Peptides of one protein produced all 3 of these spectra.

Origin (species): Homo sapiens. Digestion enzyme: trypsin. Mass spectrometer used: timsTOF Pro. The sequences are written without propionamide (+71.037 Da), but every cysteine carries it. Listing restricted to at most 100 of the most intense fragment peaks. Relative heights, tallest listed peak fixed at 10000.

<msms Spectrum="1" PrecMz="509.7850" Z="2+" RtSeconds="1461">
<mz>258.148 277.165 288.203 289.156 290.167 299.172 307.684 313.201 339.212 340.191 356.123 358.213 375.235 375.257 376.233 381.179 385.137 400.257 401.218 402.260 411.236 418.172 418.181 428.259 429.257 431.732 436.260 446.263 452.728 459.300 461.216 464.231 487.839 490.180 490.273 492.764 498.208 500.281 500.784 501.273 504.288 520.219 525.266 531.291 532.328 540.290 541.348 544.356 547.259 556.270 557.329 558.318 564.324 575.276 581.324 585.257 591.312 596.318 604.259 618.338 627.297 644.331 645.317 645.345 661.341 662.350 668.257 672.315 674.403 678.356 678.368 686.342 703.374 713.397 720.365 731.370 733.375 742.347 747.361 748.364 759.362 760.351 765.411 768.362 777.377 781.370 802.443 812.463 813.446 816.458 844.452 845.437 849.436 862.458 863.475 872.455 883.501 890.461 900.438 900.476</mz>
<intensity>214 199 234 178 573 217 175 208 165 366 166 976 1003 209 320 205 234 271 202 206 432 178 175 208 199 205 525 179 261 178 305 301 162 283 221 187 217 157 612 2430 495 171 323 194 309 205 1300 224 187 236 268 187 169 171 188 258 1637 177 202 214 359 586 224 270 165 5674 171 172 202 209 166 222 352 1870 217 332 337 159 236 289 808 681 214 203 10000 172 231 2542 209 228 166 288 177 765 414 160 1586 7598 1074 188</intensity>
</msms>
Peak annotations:
258.148 b5(2+)
288.203 y2
340.191 b3-NH3
358.213 y3-NH3
375.235 y3
500.784 prec-H2O(2+)
501.273 prec-NH3(2+)
504.288 y4
591.312 y5
627.297 b6-NH3
644.331 b6
645.317 y6-NH3
662.350 y6
731.370 b7
759.362 y7-H2O
760.351 y7-NH3
777.377 y7
844.452 b8
872.455 y8-H2O
890.461 y8
Proposed sequence: KLDASESLR - almost certain

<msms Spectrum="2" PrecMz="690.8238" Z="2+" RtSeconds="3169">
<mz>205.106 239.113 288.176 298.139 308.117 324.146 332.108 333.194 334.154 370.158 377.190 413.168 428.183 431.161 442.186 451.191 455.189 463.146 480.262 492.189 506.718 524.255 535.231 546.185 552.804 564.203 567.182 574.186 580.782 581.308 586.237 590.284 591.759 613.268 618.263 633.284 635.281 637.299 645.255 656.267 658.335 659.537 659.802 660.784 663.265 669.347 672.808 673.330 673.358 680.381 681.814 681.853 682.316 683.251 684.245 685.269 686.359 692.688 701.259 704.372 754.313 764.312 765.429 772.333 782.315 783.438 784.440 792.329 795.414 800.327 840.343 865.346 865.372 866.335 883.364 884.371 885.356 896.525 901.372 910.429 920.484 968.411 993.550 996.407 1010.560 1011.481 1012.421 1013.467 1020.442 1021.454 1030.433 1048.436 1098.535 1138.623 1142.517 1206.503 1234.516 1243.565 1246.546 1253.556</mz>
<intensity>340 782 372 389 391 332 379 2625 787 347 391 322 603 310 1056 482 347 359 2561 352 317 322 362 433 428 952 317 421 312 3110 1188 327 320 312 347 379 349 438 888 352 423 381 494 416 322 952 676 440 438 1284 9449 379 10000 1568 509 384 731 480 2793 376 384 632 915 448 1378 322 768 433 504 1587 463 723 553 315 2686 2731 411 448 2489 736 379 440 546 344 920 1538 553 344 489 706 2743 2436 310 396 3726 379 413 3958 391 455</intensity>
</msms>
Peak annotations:
239.113 b2
332.108 internal-TDD
333.194 y2
334.154 internal-FW
370.158 b3
442.186 b8-H2O(2+)
451.191 b8(2+)
480.262 y3
581.308 y4
586.237 b5
680.381 y5
681.814 prec-H2O(2+)
682.316 prec-NH3(2+)
683.251 b6-H2O
701.259 b6
772.333 a7
782.315 b7-H2O
795.414 y6
800.327 b7
883.364 b8-H2O
884.371 b8-H2O iso1
901.372 b8
910.429 y7
1011.481 y8
1020.442 a9
1030.433 b9-H2O
1048.436 b9
1142.517 y9
1234.516 b10
1243.565 y10
Proposed sequence: HTMTDDVTFWK - almost certain

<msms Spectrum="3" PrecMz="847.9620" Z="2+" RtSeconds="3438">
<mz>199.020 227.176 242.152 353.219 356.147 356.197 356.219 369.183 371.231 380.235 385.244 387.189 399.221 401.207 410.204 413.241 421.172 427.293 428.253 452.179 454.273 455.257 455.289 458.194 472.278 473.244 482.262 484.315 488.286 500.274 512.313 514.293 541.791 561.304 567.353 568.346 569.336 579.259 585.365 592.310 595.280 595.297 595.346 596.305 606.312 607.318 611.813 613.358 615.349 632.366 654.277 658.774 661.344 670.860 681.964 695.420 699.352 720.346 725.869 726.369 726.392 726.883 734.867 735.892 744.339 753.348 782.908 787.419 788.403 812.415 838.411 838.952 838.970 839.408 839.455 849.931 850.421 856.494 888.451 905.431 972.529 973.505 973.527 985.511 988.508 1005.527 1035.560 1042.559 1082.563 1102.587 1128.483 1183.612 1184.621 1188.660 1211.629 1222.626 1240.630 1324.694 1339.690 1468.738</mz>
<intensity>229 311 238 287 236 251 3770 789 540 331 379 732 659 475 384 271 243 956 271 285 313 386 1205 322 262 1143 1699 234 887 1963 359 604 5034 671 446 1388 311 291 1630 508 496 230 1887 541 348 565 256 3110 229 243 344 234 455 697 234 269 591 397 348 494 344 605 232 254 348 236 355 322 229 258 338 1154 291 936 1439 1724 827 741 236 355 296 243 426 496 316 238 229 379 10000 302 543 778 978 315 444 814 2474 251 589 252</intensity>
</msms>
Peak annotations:
227.176 b2
356.219 b3
387.189 internal-EVGT
427.293 a4
455.289 b4
484.315 a5
488.286 y4
512.313 b5
541.791 y10(2+)
585.365 a6
592.310 y11(2+)
595.280 internal-PPTGNQ
595.346 b6-H2O
611.813 y12-H2O(2+)
613.358 b6
661.344 y13-H2O(2+)
725.869 y14-H2O(2+)
726.369 y14-NH3(2+)
734.867 y14(2+)
782.908 y15-NH3(2+)
787.419 y7
838.952 prec-H2O(2+)
839.455 prec-NH3(2+)
888.451 y8
985.511 y9
1082.563 y10
1183.612 y11
1184.621 y11 iso1
1222.626 y12-H2O
1240.630 y12
1339.690 y13
1468.738 y14
Proposed sequence: IIEVGTPPTGNQPFPK - almost certain

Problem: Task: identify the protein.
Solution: Clathrin heavy chain 1 (CLTC, Q00610).